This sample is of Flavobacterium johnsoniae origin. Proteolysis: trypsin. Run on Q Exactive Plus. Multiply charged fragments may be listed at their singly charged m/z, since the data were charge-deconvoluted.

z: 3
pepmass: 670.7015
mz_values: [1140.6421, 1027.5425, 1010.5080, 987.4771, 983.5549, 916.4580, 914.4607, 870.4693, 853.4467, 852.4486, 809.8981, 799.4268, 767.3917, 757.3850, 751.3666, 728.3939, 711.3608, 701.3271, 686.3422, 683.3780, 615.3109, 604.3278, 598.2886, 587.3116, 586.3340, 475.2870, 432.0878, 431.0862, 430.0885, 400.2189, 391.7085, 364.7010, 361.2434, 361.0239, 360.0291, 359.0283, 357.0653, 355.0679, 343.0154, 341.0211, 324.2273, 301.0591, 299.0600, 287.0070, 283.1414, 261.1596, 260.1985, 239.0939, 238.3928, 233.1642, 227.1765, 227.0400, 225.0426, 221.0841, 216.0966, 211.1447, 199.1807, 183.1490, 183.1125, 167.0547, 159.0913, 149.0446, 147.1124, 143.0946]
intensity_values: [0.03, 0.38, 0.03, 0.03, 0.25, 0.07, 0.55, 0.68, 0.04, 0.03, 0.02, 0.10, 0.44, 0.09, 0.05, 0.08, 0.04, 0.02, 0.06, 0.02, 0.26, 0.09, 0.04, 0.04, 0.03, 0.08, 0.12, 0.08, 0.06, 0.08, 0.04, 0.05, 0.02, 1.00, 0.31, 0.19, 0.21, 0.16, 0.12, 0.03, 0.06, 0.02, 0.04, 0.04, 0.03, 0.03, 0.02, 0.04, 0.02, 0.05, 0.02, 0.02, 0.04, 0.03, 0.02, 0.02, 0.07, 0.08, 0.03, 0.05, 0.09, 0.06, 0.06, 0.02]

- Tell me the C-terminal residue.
  K (lysine).

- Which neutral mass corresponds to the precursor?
  The neutral mass is 2009.083 Da, from (m/z − 1.00728) × 3.

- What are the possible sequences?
  1) SDKGNLIAAILFYENTLK (prob. 0.99)

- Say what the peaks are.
  147.1124 [y1], 199.1807 [int LI-CO], 216.0966 [int NT], 227.1765 [int LI], 233.1642 [int LF-CO], 260.1985 [y2], 261.1596 [int LF], 361.2434 [y3], 364.7010 [b7++], 391.7085 [b8-NH3++], 400.2189 [b8++], 475.2870 [y4], 587.3116 [y5-NH3], 598.2886 [b6-NH3], 604.3278 [y5], 615.3109 [b6], 711.3608 [b7-NH3], 728.3939 [b7], 767.3917 [y6], 799.4268 [b8], 852.4486 [b9-H2O], 853.4467 [b9-NH3], 870.4693 [b9], 914.4607 [y7], 983.5549 [b10], 1010.5080 [y8-NH3], 1027.5425 [y8], 1140.6421 [y9]

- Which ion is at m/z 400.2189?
  m/z 400.2189 is labelled b8++, which refers to the first 8 residues (SDKGNLIA), charge 2+.

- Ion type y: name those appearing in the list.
  y1, y2, y3, y4, y5, y6, y7, y8 and y9.

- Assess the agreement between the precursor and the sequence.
  The m/z should be 670.7017 in theory, so the error is -0.3 ppm.